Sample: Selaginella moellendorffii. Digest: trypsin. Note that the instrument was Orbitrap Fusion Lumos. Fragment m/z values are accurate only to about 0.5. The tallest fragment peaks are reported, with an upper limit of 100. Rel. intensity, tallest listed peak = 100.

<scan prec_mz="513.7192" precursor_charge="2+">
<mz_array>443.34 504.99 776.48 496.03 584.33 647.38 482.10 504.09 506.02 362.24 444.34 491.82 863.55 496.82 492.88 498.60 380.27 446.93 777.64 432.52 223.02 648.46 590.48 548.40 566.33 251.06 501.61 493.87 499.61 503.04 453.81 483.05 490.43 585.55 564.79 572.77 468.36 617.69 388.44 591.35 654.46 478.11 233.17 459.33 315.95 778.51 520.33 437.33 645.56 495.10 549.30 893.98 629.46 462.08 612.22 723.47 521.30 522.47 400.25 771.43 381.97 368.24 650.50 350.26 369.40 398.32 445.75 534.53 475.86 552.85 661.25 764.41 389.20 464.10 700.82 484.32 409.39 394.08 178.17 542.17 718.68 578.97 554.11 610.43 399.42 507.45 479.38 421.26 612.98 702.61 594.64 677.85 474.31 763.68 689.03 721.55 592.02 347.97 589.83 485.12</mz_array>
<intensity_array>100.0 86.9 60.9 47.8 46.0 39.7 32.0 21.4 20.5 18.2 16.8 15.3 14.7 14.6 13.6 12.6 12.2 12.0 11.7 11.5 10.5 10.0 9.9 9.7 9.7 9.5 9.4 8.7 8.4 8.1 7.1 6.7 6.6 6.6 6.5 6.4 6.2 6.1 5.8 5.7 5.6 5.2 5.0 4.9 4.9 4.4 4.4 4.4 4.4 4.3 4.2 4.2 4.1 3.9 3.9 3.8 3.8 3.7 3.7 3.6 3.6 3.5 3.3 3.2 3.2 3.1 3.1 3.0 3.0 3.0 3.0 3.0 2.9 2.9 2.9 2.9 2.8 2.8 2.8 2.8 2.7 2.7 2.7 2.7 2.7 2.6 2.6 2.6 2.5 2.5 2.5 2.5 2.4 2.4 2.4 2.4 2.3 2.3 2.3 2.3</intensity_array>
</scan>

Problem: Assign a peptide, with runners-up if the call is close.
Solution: YSEGM[Oxidation]PGNR
Match confidence: secure

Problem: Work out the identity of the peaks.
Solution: 443.34 is y4, 590.48 is y5, 647.38 is y6, 776.48 is y7, 863.55 is y8, 432.52 is y8(2+), 251.06 is b2, 380.27 is b3, 437.33 is b4, 584.33 is b5, 233.17 is b2-H2O, 362.24 is b3-H2O, 566.33 is b5-H2O, 504.99 is parent-H2O(2+), 444.34 is y4 iso1, 648.46 is y6 iso1, 777.64 is y7 iso1

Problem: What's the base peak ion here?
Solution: You are looking at y4 at m/z 443.34, which corresponds to the last 4 residues (PGNR), charge 1+.

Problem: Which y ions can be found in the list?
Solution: y4, y5, y6, y7 and y8.